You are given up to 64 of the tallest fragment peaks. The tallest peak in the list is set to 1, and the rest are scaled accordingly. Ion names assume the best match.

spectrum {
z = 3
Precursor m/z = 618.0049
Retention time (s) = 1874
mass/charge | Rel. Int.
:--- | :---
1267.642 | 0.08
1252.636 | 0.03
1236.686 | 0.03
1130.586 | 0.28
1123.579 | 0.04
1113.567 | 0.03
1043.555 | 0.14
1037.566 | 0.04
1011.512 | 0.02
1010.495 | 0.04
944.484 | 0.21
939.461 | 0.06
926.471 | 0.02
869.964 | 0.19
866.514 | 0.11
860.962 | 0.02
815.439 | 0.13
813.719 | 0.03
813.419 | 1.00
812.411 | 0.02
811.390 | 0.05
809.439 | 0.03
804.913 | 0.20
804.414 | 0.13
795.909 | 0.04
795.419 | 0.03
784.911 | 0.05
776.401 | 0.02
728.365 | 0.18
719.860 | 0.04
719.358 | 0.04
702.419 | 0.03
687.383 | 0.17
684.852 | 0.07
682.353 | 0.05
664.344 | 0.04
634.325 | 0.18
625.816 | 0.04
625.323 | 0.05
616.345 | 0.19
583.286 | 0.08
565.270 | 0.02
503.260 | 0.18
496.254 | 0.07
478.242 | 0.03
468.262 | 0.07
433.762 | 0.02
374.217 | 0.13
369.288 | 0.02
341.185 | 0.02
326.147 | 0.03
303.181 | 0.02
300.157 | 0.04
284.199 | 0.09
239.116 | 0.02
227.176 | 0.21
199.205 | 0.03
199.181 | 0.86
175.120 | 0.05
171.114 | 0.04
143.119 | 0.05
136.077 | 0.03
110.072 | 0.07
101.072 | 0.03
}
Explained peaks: 101.072 [imm. Q] | 110.072 [imm. H] | 143.119 [internal-IG-CO] | 171.114 [internal-IG] | 175.120 [y1] | 199.181 [a2] | 227.176 [b2] | 239.116 [internal-TH] | 284.199 [b3] | 303.181 [y2] | 326.147 [internal-STH] | 374.217 [y3] | 503.260 [y4] | 616.345 [y5] | 625.323 [y11-H2O²⁺] | 625.816 [y11-NH3²⁺] | 634.325 [y11²⁺] | 684.852 [y12²⁺] | 687.383 [y6] | 719.358 [y13-H2O²⁺] | 719.860 [y13-NH3²⁺] | 728.365 [y13²⁺] | 776.401 [y14-NH3²⁺] | 784.911 [y14²⁺] | 804.414 [y15-H2O²⁺] | 804.913 [y15-NH3²⁺] | 813.419 [y15²⁺] | 815.439 [y7] | 860.962 [y16-H2O²⁺] | 869.964 [y16²⁺] | 926.471 [y8-H2O] | 944.484 [y8] | 1037.566 [b10] | 1043.555 [y9] | 1113.567 [y10-NH3] | 1130.586 [y10] | 1267.642 [y11]
Leading candidate: IIGISTHSVEQALEAQR
Conf.: 0.99
Modifications: none; Elemental formula: C79H134N24O27; Matched intensity: 83%; Bond coverage: 16 of 16; Protein: Thiamine-phosphate synthase (thiE, A0A1M6JLT5); Protein positions: 312-328; Order not shown by the fragments: none

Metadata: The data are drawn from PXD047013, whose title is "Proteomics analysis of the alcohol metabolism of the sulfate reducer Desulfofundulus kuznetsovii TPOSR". In terms of species, the sample is from Desulfofundulus sp. TPOSR. Conditions of this sample: strain: TPOSR (DSM 110707); genome: GCF_011393055.1; material: cells; treatment: lactate (20 mM) as electron donor; time: mid-exponential phase. For digestion, trypsin was used. Recorded with HCD fragmentation (instrument: Orbitrap Exploris 480).